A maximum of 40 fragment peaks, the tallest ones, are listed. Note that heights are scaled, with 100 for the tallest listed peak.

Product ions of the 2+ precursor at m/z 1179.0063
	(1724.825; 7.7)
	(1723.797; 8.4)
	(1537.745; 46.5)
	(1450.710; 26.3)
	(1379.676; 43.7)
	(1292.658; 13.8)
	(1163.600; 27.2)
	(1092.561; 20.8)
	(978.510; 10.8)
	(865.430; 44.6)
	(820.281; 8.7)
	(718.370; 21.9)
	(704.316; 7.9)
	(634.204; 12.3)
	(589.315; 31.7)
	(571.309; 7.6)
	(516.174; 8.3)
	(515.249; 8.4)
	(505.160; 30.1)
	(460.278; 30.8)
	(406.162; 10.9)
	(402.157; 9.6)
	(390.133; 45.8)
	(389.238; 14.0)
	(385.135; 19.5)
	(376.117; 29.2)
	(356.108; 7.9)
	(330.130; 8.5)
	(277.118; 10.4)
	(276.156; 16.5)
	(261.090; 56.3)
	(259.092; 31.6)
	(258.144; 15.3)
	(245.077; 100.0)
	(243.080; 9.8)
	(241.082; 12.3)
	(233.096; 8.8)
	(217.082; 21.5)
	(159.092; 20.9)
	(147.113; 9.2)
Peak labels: 147.113 [y1 +K] | 276.156 [y2 +E] | 389.238 [y3 +L] | 460.278 [y4 +A] | 589.315 [y5 +E] | 718.370 [y6 +E] | 865.430 [y7 +F] | 978.510 [y8 +L] | 1092.561 [y9 +N] | 1163.600 [y10 +A] | 1379.676 [y12 +SE] | 1450.710 [y13 +A] | 1537.745 [y14 +S] | 1723.797 [y15 +W] | 245.077 [b2 +DE] | 376.117 [b3 +M] | 505.160 [b4 +E] | 634.204 [b5 +E] | 820.281 [b6 +W] | 258.144 [y2-H2O] | 571.309 [y5-H2O] | 217.082 [a2] | 233.096 [internal-EM-CO] | 241.082 [internal-EE-H2O] | 243.080 [internal-EM-H2O] | 259.092 [internal-EE] | 261.090 [internal-EM] | 277.118 [internal-FE] | 330.130 [internal-EEA] | 390.133 [internal-EME] | 406.162 [internal-FEE] | 159.092 [immonium W]
Call: DEMEEWSASEANLFEEALEK, probability 99%
Modified residues: none
Molecular formula: C101H149N23O40S
Monoisotopic mass: 2356.0053 Da
Precursor error: -3.1 ppm
Backbone bonds with an ion: 17 of 19
Taxon: Homo sapiens
Order taken from the database: D1-E2, S9-E10

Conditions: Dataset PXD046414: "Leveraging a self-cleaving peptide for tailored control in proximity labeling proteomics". The sample under study is from Homo sapiens. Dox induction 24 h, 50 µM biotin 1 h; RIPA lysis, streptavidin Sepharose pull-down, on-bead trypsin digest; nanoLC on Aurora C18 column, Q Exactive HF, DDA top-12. Proteins were subjected to digestion with trypsin. Data acquired on Q Exactive HF. Peaks come from MaxQuant's processed lists, in which most multiply charged fragments are given as 1+.